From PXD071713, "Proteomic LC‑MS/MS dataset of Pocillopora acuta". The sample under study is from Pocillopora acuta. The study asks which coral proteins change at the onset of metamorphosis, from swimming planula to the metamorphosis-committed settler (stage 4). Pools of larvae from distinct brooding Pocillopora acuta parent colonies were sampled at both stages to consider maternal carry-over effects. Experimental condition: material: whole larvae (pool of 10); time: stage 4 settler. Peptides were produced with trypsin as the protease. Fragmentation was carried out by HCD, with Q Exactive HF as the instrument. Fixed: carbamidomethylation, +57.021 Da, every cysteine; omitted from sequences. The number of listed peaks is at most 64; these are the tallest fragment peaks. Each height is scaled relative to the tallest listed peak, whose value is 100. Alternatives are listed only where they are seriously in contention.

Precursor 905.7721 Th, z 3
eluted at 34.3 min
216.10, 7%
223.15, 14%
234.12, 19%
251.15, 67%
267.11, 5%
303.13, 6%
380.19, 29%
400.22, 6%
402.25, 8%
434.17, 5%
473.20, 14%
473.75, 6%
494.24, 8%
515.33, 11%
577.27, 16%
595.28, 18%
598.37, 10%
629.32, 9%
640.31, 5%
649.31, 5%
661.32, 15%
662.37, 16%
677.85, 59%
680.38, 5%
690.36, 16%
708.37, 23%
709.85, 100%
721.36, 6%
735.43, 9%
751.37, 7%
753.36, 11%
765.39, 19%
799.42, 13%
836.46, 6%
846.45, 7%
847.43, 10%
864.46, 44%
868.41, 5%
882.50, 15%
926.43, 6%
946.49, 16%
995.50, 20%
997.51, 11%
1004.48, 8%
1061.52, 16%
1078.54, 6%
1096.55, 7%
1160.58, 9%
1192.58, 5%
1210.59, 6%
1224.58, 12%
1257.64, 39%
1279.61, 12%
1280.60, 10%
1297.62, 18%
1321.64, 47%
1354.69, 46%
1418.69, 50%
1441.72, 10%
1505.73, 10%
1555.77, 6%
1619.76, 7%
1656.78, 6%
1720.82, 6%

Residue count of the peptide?
Residues: 23.

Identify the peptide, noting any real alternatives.
LHENTIGVMTNSPPYDFHM[Oxidation]LNLR
Match confidence: 99%

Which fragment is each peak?
402.25 is y3 +NLR; 515.33 is y4 +L; 662.37 is y5 +M[Oxidation]; 799.42 is y6 +H; 400.22 is y6(2+); 946.49 is y7 +F; 473.75 is y7(2+); 1061.52 is y8 +D; 1224.58 is y9 +Y; 1321.64 is y10 +P; 661.32 is y10(2+); 1418.69 is y11 +P; 709.85 is y11(2+); 1505.73 is y12 +S; 753.36 is y12(2+); 1619.76 is y13 +N; 1720.82 is y14 +T; 926.43 is y15(2+) +M; 1004.48 is y17(2+) +GV; 251.15 is b2 +LH; 380.19 is b3 +E; 494.24 is b4 +N; 595.28 is b5 +T; 708.37 is b6 +I; 765.39 is b7 +G; 864.46 is b8 +V; 995.50 is b9 +M; 1096.55 is b10 +T; 1210.59 is b11 +N; 1297.62 is b12 +S; 649.31 is b12(2+); 735.43 is y6-CH4SO; 997.51 is y8-CH4SO; 1160.58 is y9-CH4SO; 1257.64 is y10-CH4SO; 629.32 is y10-CH4SO(2+); 1354.69 is y11-CH4SO; 677.85 is y11-CH4SO(2+); 1441.72 is y12-CH4SO; 721.36 is y12-CH4SO(2+); 1555.77 is y13-CH4SO; 577.27 is b5-H2O; 690.36 is b6-H2O; 846.45 is b8-H2O; 847.43 is b8-NH3; 1078.54 is b10-H2O; 1192.58 is b11-H2O; 1279.61 is b12-H2O; 1280.60 is b12-NH3; 640.31 is b12-H2O(2+); 223.15 is a2; 836.46 is a8; 216.10 is NT internal; 267.11 is HE internal; 303.13 is TNS internal; 434.17 is MTNS internal; 473.20 is PPYD internal

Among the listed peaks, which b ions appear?
b2, b3, b4, b5, b6, b7, b8, b9, b10, b11 and b12.

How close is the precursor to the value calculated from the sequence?
Calculated m/z: 905.7721; error: 0.0 ppm.